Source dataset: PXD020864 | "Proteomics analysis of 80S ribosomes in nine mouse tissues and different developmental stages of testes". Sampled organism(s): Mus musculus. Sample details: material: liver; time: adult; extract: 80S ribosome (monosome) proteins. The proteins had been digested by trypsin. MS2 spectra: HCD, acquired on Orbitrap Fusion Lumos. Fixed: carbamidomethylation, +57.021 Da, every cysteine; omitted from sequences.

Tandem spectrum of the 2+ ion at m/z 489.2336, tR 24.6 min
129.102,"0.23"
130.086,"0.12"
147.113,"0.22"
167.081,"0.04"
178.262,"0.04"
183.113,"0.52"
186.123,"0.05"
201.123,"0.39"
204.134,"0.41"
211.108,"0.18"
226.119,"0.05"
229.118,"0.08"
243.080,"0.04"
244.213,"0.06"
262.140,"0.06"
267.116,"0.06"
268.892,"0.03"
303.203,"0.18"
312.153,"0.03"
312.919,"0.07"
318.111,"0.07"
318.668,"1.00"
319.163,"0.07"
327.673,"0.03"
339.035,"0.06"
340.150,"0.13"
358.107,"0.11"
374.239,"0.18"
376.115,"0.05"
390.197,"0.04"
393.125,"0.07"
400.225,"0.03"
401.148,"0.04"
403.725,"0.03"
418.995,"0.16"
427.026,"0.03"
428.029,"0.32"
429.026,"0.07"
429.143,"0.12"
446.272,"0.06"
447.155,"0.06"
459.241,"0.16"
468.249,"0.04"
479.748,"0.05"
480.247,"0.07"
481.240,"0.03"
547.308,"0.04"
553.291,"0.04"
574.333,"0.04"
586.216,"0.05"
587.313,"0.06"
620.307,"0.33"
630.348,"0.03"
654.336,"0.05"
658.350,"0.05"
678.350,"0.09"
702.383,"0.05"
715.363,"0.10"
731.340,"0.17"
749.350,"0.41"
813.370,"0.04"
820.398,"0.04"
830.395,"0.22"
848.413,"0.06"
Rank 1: EVEMDAVGK, probability 99%
Precursor error: -0.9 ppm
Intensity explained: 44%
Cleavages seen: 7 of 8
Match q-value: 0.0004
Species: Mus musculus
Precursor neutral mass: 976.453 Da
Order taken from the database: M4-D5
Fragment matches:
mz,ion
129.102,y1-H2O
130.086,y1-NH3
147.113,y1
186.123,y2-H2O
201.123,a2
204.134,y2
211.108,b2-H2O
229.118,b2
303.203,y3
318.111,internal-MDA
340.150,b3-H2O
358.107,internal-EMD-H2O
374.239,y4
376.115,internal-EMD
447.155,internal-EMDA
586.216,b5-H2O
620.307,y6
731.340,y7-H2O
749.350,y7
848.413,y8
Likely co-fragmented peptide: RPWFAGDK, 2+, precursor 488.75. Ions: y2 262.140, y3 319.163, y4 390.197, b4 587.313, b5 658.350, b6 715.363, y7 820.398, b7 830.395